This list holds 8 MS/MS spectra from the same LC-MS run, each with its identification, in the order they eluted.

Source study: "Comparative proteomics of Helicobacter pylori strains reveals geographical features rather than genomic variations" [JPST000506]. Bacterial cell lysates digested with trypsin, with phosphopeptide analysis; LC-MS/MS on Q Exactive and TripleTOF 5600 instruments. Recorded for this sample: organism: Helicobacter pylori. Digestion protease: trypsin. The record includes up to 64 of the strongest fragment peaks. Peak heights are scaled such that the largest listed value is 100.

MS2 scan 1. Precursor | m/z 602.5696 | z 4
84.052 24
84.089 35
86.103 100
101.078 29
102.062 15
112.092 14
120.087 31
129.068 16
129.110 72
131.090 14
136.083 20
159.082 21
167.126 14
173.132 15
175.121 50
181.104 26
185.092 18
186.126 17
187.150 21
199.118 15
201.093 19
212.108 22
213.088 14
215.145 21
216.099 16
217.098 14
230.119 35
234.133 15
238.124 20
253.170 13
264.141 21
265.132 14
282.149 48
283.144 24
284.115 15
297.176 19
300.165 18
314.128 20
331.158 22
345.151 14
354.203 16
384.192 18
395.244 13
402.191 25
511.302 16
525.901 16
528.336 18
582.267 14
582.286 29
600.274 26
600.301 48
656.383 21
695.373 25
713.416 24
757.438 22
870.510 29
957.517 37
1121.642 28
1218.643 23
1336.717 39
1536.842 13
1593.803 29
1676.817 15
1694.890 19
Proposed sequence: DGKPTTITGAETNFSLTQTLRR
Assignment confidence: very likely
Next best: none close
Explained intensity: 37%
Ions assigned:
84.052 24 = unknown
84.089 35 = unknown
86.103 100 = unknown
101.078 29 = unknown
102.062 15 = unknown
112.092 14 = unknown
120.087 31 = unknown
129.068 16 = unknown
129.110 72 = unknown
131.090 14 = unknown
136.083 20 = unknown
159.082 21 = unknown
167.126 14 = unknown
173.132 15 = unknown
175.121 50 = y1
181.104 26 = unknown
185.092 18 = unknown
186.126 17 = unknown
187.150 21 = unknown
199.118 15 = unknown
201.093 19 = unknown
212.108 22 = TGA-H2O internal
213.088 14 = unknown
215.145 21 = unknown
216.099 16 = unknown
217.098 14 = unknown
230.119 35 = TGA internal
234.133 15 = unknown
238.124 20 = unknown
253.170 13 = unknown
264.141 21 = unknown
265.132 14 = unknown
282.149 48 = unknown
283.144 24 = b3-H2O
284.115 15 = b3-NH3
297.176 19 = unknown
300.165 18 = unknown
314.128 20 = unknown
331.158 22 = TQT internal
345.151 14 = unknown
354.203 16 = unknown
384.192 18 = unknown
395.244 13 = unknown
402.191 25 = unknown
511.302 16 = unknown
525.901 16 = unknown
528.336 18 = y4-NH3
582.267 14 = unknown
582.286 29 = b6-H2O
600.274 26 = unknown
600.301 48 = b6
656.383 21 = y5-NH3
695.373 25 = b7-H2O
713.416 24 = unknown
757.438 22 = y6-NH3
870.510 29 = y7-NH3
957.517 37 = y8-NH3
1121.642 28 = y9
1218.643 23 = y10-NH3
1336.717 39 = y11
1536.842 13 = y13
1593.803 29 = y14
1676.817 15 = y15-H2O
1694.890 19 = y15

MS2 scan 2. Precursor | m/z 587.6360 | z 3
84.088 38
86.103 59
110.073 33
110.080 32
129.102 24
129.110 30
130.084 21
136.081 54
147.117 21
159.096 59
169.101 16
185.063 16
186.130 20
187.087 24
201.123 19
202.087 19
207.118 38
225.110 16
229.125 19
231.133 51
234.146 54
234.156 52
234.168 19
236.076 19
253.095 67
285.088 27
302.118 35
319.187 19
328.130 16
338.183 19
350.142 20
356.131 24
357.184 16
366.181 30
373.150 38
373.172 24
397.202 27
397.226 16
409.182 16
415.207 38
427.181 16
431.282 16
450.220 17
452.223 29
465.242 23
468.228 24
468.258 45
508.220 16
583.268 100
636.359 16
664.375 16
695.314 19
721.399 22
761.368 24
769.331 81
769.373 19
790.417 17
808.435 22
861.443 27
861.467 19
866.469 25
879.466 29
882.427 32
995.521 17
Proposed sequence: AKHDLVGSALWDAYSK
Assignment confidence: near certain
Next best: none close
Explained intensity: 41%
Ions assigned:
84.088 38 = unknown
86.103 59 = unknown
110.073 33 = Imm-H
110.080 32 = unknown
129.102 24 = y1-H2O
129.110 30 = unknown
130.084 21 = y1-NH3
136.081 54 = unknown
147.117 21 = y1
159.096 59 = unknown
169.101 16 = b3++
185.063 16 = unknown
186.130 20 = unknown
187.087 24 = unknown
201.123 19 = unknown
202.087 19 = unknown
207.118 38 = unknown
225.110 16 = unknown
229.125 19 = unknown
231.133 51 = unknown
234.146 54 = y2
234.156 52 = unknown
234.168 19 = unknown
236.076 19 = unknown
253.095 67 = unknown
285.088 27 = unknown
302.118 35 = unknown
319.187 19 = b3-H2O
328.130 16 = unknown
338.183 19 = unknown
350.142 20 = unknown
356.131 24 = unknown
357.184 16 = unknown
366.181 30 = HDL internal
373.150 38 = WDA internal
373.172 24 = unknown
397.202 27 = y3
397.226 16 = unknown
409.182 16 = unknown
415.207 38 = unknown
427.181 16 = unknown
431.282 16 = unknown
450.220 17 = y4-H2O
452.223 29 = b4
465.242 23 = HDLV internal
468.228 24 = y8-H2O++
468.258 45 = y4
508.220 16 = unknown
583.268 100 = y5
636.359 16 = unknown
664.375 16 = b6
695.314 19 = unknown
721.399 22 = b7
761.368 24 = unknown
769.331 81 = y6
769.373 19 = unknown
790.417 17 = b8-H2O
808.435 22 = b8
861.443 27 = unknown
861.467 19 = b9-H2O
866.469 25 = unknown
879.466 29 = b9
882.427 32 = y7
995.521 17 = unknown

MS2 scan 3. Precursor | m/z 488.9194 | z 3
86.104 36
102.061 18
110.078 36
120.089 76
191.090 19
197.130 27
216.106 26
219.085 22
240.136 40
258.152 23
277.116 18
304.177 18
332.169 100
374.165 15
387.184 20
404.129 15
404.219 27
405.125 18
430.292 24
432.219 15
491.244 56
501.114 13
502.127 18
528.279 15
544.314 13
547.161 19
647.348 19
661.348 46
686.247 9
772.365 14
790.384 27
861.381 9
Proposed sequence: M[+15.9949]AIPVFEGISQEK
Assignment confidence: near certain
Next best: none close
Explained intensity: 51%; Protein match: Bifunctional DNA-directed RNA polymerase subunit beta-beta' (rpoBC, O25806); Species: Helicobacter pylori
Ions assigned:
86.104 36 = unknown
102.061 18 = unknown
110.078 36 = unknown
120.089 76 = unknown
191.090 19 = a2
197.130 27 = PV internal
216.106 26 = unknown
219.085 22 = b2
240.136 40 = unknown
258.152 23 = y2-H2O
277.116 18 = FE internal
304.177 18 = a3
332.169 100 = b3
374.165 15 = unknown
387.184 20 = y3-NH3
404.129 15 = unknown
404.219 27 = y3
405.125 18 = unknown
430.292 24 = unknown
432.219 15 = unknown
491.244 56 = y4
501.114 13 = unknown
502.127 18 = unknown
528.279 15 = b5
544.314 13 = unknown
547.161 19 = unknown
647.348 19 = unknown
661.348 46 = y6
686.247 9 = unknown
772.365 14 = y7-H2O
790.384 27 = y7
861.381 9 = unknown

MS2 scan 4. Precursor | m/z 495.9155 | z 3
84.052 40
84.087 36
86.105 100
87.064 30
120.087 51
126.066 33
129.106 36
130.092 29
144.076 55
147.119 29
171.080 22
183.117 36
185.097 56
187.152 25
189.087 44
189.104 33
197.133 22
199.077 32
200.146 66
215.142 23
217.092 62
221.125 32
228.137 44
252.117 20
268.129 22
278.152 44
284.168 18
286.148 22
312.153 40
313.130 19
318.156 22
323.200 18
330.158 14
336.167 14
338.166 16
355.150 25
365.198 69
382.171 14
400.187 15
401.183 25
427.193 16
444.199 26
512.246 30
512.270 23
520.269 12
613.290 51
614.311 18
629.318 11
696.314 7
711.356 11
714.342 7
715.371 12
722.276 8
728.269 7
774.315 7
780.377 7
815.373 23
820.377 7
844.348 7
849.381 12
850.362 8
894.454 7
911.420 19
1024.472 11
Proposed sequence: DTLNLNTTTFSMK
Assignment confidence: near certain
Next best: none close
Explained intensity: 21%; Protein match: Isoleucine--tRNA ligase (ileS, P56456); Species: Helicobacter pylori
Ions assigned:
84.052 40 = unknown
84.087 36 = unknown
86.105 100 = unknown
87.064 30 = unknown
120.087 51 = unknown
126.066 33 = unknown
129.106 36 = unknown
130.092 29 = unknown
144.076 55 = unknown
147.119 29 = unknown
171.080 22 = unknown
183.117 36 = unknown
185.097 56 = unknown
187.152 25 = unknown
189.087 44 = a2
189.104 33 = unknown
197.133 22 = unknown
199.077 32 = b2-H2O
200.146 66 = unknown
215.142 23 = unknown
217.092 62 = unknown
221.125 32 = unknown
228.137 44 = unknown
252.117 20 = unknown
268.129 22 = unknown
278.152 44 = y2
284.168 18 = unknown
286.148 22 = unknown
312.153 40 = b3-H2O
313.130 19 = unknown
318.156 22 = unknown
323.200 18 = unknown
330.158 14 = b3
336.167 14 = unknown
338.166 16 = unknown
355.150 25 = unknown
365.198 69 = unknown
382.171 14 = unknown
400.187 15 = unknown
401.183 25 = unknown
427.193 16 = b4-NH3
444.199 26 = b4
512.246 30 = y4
512.270 23 = unknown
520.269 12 = unknown
613.290 51 = y5
614.311 18 = unknown
629.318 11 = unknown
696.314 7 = y6-H2O
711.356 11 = unknown
714.342 7 = y6
715.371 12 = unknown
722.276 8 = unknown
728.269 7 = unknown
774.315 7 = unknown
780.377 7 = unknown
815.373 23 = y7
820.377 7 = unknown
844.348 7 = unknown
849.381 12 = unknown
850.362 8 = unknown
894.454 7 = unknown
911.420 19 = y8-H2O
1024.472 11 = y9-H2O

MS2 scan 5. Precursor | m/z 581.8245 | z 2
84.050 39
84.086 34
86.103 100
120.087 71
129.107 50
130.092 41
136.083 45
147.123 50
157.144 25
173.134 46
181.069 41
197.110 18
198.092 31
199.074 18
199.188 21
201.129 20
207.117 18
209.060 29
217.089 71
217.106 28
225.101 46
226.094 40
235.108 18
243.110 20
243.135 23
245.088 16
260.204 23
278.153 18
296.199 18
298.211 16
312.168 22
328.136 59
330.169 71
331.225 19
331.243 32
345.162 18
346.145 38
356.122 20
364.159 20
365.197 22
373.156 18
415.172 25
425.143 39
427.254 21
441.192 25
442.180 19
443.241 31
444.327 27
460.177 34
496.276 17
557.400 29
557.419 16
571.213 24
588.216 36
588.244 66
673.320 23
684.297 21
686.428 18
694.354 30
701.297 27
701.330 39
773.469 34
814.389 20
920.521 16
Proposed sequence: QNFSEIIALK
Assignment confidence: near certain
Next best: none close
Explained intensity: 26%
Ions assigned:
84.050 39 = unknown
84.086 34 = unknown
86.103 100 = unknown
120.087 71 = unknown
129.107 50 = unknown
130.092 41 = unknown
136.083 45 = unknown
147.123 50 = unknown
157.144 25 = unknown
173.134 46 = unknown
181.069 41 = unknown
197.110 18 = unknown
198.092 31 = unknown
199.074 18 = unknown
199.188 21 = unknown
201.129 20 = unknown
207.117 18 = unknown
209.060 29 = unknown
217.089 71 = unknown
217.106 28 = unknown
225.101 46 = b2-H2O
226.094 40 = unknown
235.108 18 = unknown
243.110 20 = b2
243.135 23 = unknown
245.088 16 = unknown
260.204 23 = y2
278.153 18 = unknown
296.199 18 = unknown
298.211 16 = IIA internal
312.168 22 = unknown
328.136 59 = unknown
330.169 71 = SEI internal
331.225 19 = unknown
331.243 32 = y3
345.162 18 = unknown
346.145 38 = unknown
356.122 20 = unknown
364.159 20 = unknown
365.197 22 = unknown
373.156 18 = b3-NH3
415.172 25 = unknown
425.143 39 = unknown
427.254 21 = EIIA internal
441.192 25 = unknown
442.180 19 = unknown
443.241 31 = unknown
444.327 27 = y4
460.177 34 = b4-NH3
496.276 17 = unknown
557.400 29 = y5
557.419 16 = unknown
571.213 24 = unknown
588.216 36 = unknown
588.244 66 = b5-H2O
673.320 23 = unknown
684.297 21 = unknown
686.428 18 = y6
694.354 30 = unknown
701.297 27 = unknown
701.330 39 = b6-H2O
773.469 34 = y7
814.389 20 = b7-H2O
920.521 16 = y8

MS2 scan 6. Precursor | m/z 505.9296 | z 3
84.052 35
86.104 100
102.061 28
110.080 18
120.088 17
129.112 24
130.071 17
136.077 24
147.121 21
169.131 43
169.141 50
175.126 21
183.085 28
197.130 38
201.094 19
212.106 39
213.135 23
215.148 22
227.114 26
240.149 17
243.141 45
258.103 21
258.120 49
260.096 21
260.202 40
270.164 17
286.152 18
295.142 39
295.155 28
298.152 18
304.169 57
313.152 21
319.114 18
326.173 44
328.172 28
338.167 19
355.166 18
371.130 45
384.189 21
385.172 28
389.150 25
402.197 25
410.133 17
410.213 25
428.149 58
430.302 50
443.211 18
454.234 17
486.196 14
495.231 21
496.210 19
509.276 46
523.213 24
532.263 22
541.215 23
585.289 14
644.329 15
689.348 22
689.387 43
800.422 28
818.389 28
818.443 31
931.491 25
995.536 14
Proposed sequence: EAGMPVIEGSDGLLK
Assignment confidence: near certain
Next best: none close
Explained intensity: 19%
Ions assigned:
84.052 35 = unknown
86.104 100 = unknown
102.061 28 = unknown
110.080 18 = unknown
120.088 17 = unknown
129.112 24 = unknown
130.071 17 = unknown
136.077 24 = unknown
147.121 21 = unknown
169.131 43 = unknown
169.141 50 = unknown
175.126 21 = unknown
183.085 28 = unknown
197.130 38 = unknown
201.094 19 = b2
212.106 39 = unknown
213.135 23 = unknown
215.148 22 = unknown
227.114 26 = unknown
240.149 17 = unknown
243.141 45 = unknown
258.103 21 = b3
258.120 49 = unknown
260.096 21 = unknown
260.202 40 = y2
270.164 17 = unknown
286.152 18 = unknown
295.142 39 = unknown
295.155 28 = unknown
298.152 18 = unknown
304.169 57 = unknown
313.152 21 = unknown
319.114 18 = unknown
326.173 44 = unknown
328.172 28 = unknown
338.167 19 = unknown
355.166 18 = unknown
371.130 45 = b4-H2O
384.189 21 = unknown
385.172 28 = unknown
389.150 25 = b4
402.197 25 = unknown
410.133 17 = unknown
410.213 25 = unknown
428.149 58 = unknown
430.302 50 = y4
443.211 18 = unknown
454.234 17 = unknown
486.196 14 = b5
495.231 21 = unknown
496.210 19 = unknown
509.276 46 = unknown
523.213 24 = unknown
532.263 22 = unknown
541.215 23 = unknown
585.289 14 = b6
644.329 15 = unknown
689.348 22 = unknown
689.387 43 = y7
800.422 28 = y8-H2O
818.389 28 = unknown
818.443 31 = y8
931.491 25 = y9
995.536 14 = unknown

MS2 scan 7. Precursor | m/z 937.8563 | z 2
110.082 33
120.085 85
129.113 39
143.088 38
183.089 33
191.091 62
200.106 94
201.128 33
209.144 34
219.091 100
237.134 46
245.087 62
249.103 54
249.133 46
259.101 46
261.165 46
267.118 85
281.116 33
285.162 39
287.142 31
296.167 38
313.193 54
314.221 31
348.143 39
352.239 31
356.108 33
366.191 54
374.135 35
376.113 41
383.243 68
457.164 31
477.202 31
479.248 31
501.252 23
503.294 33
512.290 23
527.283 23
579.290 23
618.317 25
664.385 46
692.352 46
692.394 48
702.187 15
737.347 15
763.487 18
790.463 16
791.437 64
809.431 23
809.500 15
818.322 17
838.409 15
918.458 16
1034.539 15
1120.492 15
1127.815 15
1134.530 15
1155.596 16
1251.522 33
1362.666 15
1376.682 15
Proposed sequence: SMFEEMDEEEDELNK
Assignment confidence: very likely
Next best: none close
Explained intensity: 21%
Ions assigned:
110.082 33 = unknown
120.085 85 = Imm-F
129.113 39 = unknown
143.088 38 = unknown
183.089 33 = unknown
191.091 62 = a2
200.106 94 = unknown
201.128 33 = unknown
209.144 34 = unknown
219.091 100 = b2
237.134 46 = unknown
245.087 62 = unknown
249.103 54 = unknown
249.133 46 = unknown
259.101 46 = unknown
261.165 46 = y2
267.118 85 = unknown
281.116 33 = unknown
285.162 39 = unknown
287.142 31 = unknown
296.167 38 = unknown
313.193 54 = unknown
314.221 31 = unknown
348.143 39 = b3-H2O
352.239 31 = unknown
356.108 33 = unknown
366.191 54 = unknown
374.135 35 = unknown
376.113 41 = unknown
383.243 68 = unknown
457.164 31 = unknown
477.202 31 = b4-H2O
479.248 31 = unknown
501.252 23 = unknown
503.294 33 = y4
512.290 23 = unknown
527.283 23 = unknown
579.290 23 = unknown
618.317 25 = y5
664.385 46 = unknown
692.352 46 = unknown
692.394 48 = unknown
702.187 15 = unknown
737.347 15 = unknown
763.487 18 = unknown
790.463 16 = unknown
791.437 64 = unknown
809.431 23 = unknown
809.500 15 = unknown
818.322 17 = unknown
838.409 15 = unknown
918.458 16 = unknown
1034.539 15 = unknown
1120.492 15 = y9
1127.815 15 = unknown
1134.530 15 = unknown
1155.596 16 = unknown
1251.522 33 = y10
1362.666 15 = unknown
1376.682 15 = unknown

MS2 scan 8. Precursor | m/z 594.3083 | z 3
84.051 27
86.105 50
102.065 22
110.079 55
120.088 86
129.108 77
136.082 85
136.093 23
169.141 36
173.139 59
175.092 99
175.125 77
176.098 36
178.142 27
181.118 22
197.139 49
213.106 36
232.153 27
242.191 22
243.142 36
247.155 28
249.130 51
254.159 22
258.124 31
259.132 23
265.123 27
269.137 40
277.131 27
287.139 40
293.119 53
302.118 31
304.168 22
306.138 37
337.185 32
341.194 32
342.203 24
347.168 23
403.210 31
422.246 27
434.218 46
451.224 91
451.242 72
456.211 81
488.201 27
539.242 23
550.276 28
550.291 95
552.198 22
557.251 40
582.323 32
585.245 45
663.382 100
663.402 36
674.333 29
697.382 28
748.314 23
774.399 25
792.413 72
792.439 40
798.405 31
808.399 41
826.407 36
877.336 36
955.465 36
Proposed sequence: KLPVGSDEYELVFER
Assignment confidence: near certain
Next best: none close
Explained intensity: 33%
Ions assigned:
84.051 27 = unknown
86.105 50 = unknown
102.065 22 = unknown
110.079 55 = unknown
120.088 86 = unknown
129.108 77 = unknown
136.082 85 = unknown
136.093 23 = unknown
169.141 36 = unknown
173.139 59 = unknown
175.092 99 = unknown
175.125 77 = y1
176.098 36 = unknown
178.142 27 = unknown
181.118 22 = unknown
197.139 49 = unknown
213.106 36 = unknown
232.153 27 = unknown
242.191 22 = b2
243.142 36 = unknown
247.155 28 = unknown
249.130 51 = unknown
254.159 22 = unknown
258.124 31 = unknown
259.132 23 = unknown
265.123 27 = unknown
269.137 40 = unknown
277.131 27 = unknown
287.139 40 = y2-NH3
293.119 53 = unknown
302.118 31 = unknown
304.168 22 = y2
306.138 37 = unknown
337.185 32 = unknown
341.194 32 = unknown
342.203 24 = ELV internal
347.168 23 = unknown
403.210 31 = unknown
422.246 27 = unknown
434.218 46 = y3-NH3
451.224 91 = y3
451.242 72 = unknown
456.211 81 = PVGSD internal
488.201 27 = unknown
539.242 23 = unknown
550.276 28 = unknown
550.291 95 = y4
552.198 22 = unknown
557.251 40 = unknown
582.323 32 = unknown
585.245 45 = PVGSDE internal
663.382 100 = y5
663.402 36 = unknown
674.333 29 = unknown
697.382 28 = b7
748.314 23 = unknown
774.399 25 = y6-H2O
792.413 72 = y6
792.439 40 = unknown
798.405 31 = unknown
808.399 41 = b8-H2O
826.407 36 = b8
877.336 36 = unknown
955.465 36 = y7